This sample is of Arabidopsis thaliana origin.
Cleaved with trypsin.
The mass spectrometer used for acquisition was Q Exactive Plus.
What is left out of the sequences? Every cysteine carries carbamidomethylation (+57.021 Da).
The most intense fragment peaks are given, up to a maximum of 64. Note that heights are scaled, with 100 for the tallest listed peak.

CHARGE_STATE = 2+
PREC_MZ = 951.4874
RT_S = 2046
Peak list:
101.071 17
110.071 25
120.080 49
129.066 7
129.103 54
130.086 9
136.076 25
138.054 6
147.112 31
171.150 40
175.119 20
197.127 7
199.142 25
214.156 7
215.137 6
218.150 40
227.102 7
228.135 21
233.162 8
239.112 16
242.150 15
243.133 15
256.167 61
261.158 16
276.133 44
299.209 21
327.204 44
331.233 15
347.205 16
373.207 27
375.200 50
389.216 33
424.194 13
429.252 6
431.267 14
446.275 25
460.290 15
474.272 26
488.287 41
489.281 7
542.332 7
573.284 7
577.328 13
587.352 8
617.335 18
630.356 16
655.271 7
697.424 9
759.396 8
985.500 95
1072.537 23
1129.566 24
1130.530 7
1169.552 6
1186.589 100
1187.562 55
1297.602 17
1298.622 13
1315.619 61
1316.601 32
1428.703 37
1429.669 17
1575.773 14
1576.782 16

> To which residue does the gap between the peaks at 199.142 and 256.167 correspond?
The spacing comes out at 57.025. That corresponds to glycine (G), residue mass 57.021.

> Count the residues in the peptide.
Residues: 19.

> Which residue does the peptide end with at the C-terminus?
K (lysine).

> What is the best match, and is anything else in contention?
VVGAFLEGGSPEENNAIAK (0.99)

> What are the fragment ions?
101.071  int. GA-CO
120.080  immonium F
129.066  int. GA
129.103  y1-H2O
130.086  y1-NH3
147.112  y1
171.150  a2
199.142  b2
218.150  y2
227.102  int. PE
228.135  int. VGA
243.133  int. LE
256.167  b3
261.158  int. FL
276.133  int. GAF
299.209  a4
327.204  b4
331.233  y3
446.275  a5
474.272  b5
587.352  b6
630.356  y6
655.271  int. PEENNA
759.396  y7
985.500  y9
1072.537  y10
1129.566  y11
1169.552  y12-NH3
1186.589  y12
1297.602  y13-H2O
1315.619  y13
1428.703  y14
1575.773  y15
1576.782  y15 iso1

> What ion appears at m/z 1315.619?
Peak m/z 1315.619 -> y13: the last 13 residues (EGGSPEENNAIAK), charge 1+.

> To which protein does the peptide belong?
Monodehydroascorbate reductase 2 (MDAR2, Q93WJ8), residues 392 to 410 (other genes whose proteins hold it: 1).